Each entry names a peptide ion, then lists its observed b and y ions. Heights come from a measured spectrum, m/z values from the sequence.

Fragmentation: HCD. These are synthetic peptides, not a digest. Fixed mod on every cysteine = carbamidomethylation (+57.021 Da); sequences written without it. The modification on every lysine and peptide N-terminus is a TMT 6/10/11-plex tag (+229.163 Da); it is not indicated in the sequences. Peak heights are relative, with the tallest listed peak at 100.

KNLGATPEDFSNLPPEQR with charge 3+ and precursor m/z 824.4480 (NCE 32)
175.119 13 y1
294.218 3 b1 2+
303.178 30 y2
313.666 11 y5 2+
351.239 5 b2 2+
407.781 12 b3 2+
432.220 2 y3
436.292 16 b4 2+
471.810 40 b5 2+
522.334 79 b6 2+
529.273 15 y4
587.428 5 b1
626.326 100 y5
635.382 16 b8 2+
692.895 56 b9 2+
701.471 3 b2
714.841 6 y12 2+
739.410 11 y6
766.430 14 b10 2+
809.946 10 b11 2+
814.555 4 b3
853.453 16 y7
866.967 28 b12 2+
871.577 5 b4
923.509 18 b13 2+
940.485 12 y8
1043.661 17 b6
1087.553 13 y9
1149.113 2 b17 2+
1202.580 6 y10
1331.623 2 y11
1428.675 11 y12

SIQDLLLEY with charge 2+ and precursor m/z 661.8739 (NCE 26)
182.081 5 y1
311.124 6 y2
424.208 4 y3
430.286 1 b2
558.345 2 b3
673.372 25 b4
786.456 61 b5
899.540 100 b6
1012.624 40 b7
1141.667 7 b8

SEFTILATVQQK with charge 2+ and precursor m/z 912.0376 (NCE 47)
317.202 48 b1
376.276 37 y1
446.245 100 b2
504.334 20 y2
593.313 60 b3
632.393 11 y3
694.361 86 b4
731.461 5 y4
807.445 40 b5
832.509 4 y5
903.546 4 y6
920.529 20 b6
991.566 10 b7
1016.630 2 y7
1092.614 2 b8

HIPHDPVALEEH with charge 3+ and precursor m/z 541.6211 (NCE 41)
156.077 100 y1
240.660 1 b2 2+
285.119 5 y2
289.187 3 b3 2+
357.716 5 b4 2+
367.229 54 b1
414.162 4 y3
415.230 18 b5 2+
463.756 5 b6 2+
480.313 46 b2
513.290 4 b7 2+
527.246 3 y4
548.809 3 b8 2+
577.366 1 b3
598.283 4 y5
669.872 1 b10 2+
697.352 1 y6
714.425 2 b4
794.404 3 y7
829.452 3 b5

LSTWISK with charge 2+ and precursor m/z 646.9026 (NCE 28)
343.254 100 b1
376.276 29 y1
430.286 45 b2
463.308 72 y2
531.334 39 b3
576.392 54 y3
717.413 54 b4
762.471 43 y4
830.497 41 b5
863.519 40 y5
917.529 17 b6
950.551 95 y6

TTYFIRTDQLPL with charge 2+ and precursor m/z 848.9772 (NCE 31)
229.155 66 y2
331.218 14 b1
432.266 7 b2
506.295 6 b6 2+
556.819 2 b7 2+
595.329 7 b3
614.332 100 b8 2+
734.904 52 b10 2+
742.397 8 b4
842.473 3 y7
855.481 9 b5
955.557 2 y8
1102.625 4 y9
1227.657 4 b8
1265.689 5 y10
1366.737 7 y11
1468.800 13 b10

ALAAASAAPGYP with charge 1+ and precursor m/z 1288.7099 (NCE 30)
279.134 1 y2
301.207 9 b1
414.291 17 b2
433.208 7 y4
485.328 26 b3
504.245 2 y5
556.366 34 b4
627.403 39 b5
714.435 45 b6
785.472 61 b7
856.509 100 b8
1010.583 7 b10
1173.646 8 b11

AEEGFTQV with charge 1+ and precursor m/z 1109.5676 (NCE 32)
246.145 4 y2
301.207 45 b1
347.193 5 y3
430.250 76 b2
559.292 86 b3
616.314 83 b4
763.382 100 b5
809.368 1 y7
864.430 58 b6
992.489 50 b7

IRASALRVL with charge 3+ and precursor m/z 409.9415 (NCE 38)
132.102 32 y1
231.170 21 y2
250.181 61 b2 2+
250.681 11 y4 2+
285.700 16 b3 2+
286.200 5 y5 2+
329.216 30 b4 2+
329.716 7 y6 2+
343.254 72 b1
364.734 100 b5 2+
365.235 28 y7 2+
387.271 53 y3
421.276 82 b6 2+
443.285 25 y8 2+
500.355 81 y4
571.393 74 y5
657.424 4 b4
658.425 72 y6
728.462 14 b5
729.462 54 y7
841.546 12 b6

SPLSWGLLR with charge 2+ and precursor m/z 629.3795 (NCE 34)
175.119 71 y1
288.203 6 y2
317.202 100 b1
401.287 2 y3
458.309 6 y4
471.282 3 y8 2+
527.339 10 b3
614.371 45 b4
644.388 7 y5
731.420 9 y6
800.450 6 b5
844.504 3 y7
857.472 29 b6
941.557 60 y8
970.556 26 b7
1083.640 14 b8

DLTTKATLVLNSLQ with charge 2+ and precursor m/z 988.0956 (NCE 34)
147.076 14 y1
260.160 8 y2
345.197 13 b1
347.193 2 y3
458.281 5 b2
461.235 2 y4
559.329 4 b3
574.320 2 y5
595.363 32 b7 2+
651.905 72 b8 2+
660.377 2 b4
701.440 100 b9 2+
757.982 56 b10 2+
815.003 63 b11 2+
816.001 2 y13 2+
858.519 49 b12 2+
915.061 10 b13 2+
1017.634 5 b5
1088.672 5 b6
1189.719 7 b7
1302.803 8 b8
1401.872 9 b9
1514.956 4 b10
1628.999 1 b11
1630.994 1 y13

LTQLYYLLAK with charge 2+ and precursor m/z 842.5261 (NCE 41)
343.254 66 b1
376.276 60 y1
444.302 47 b2
447.313 60 y2
560.397 45 y3
572.361 100 b3
673.481 32 y4
685.445 80 b4
836.544 26 y5
848.508 74 b5
999.608 18 y6
1011.571 46 b6
1112.692 8 y7
1124.655 26 b7
1237.739 8 b8
1240.750 3 y8
1308.776 3 b9
1341.798 5 y9

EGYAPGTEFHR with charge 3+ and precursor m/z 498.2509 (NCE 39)
156.593 1 y2 2+
175.119 27 y1
230.127 2 y3 2+
312.178 10 y2
345.172 2 y5 2+
359.213 9 b1
373.683 2 y6 2+
416.234 50 b2
422.209 24 y7 2+
459.246 25 y3
579.298 100 b3
588.289 15 y4
650.335 53 b4
689.337 14 y5
746.358 39 y6
804.409 3 b6
843.411 20 y7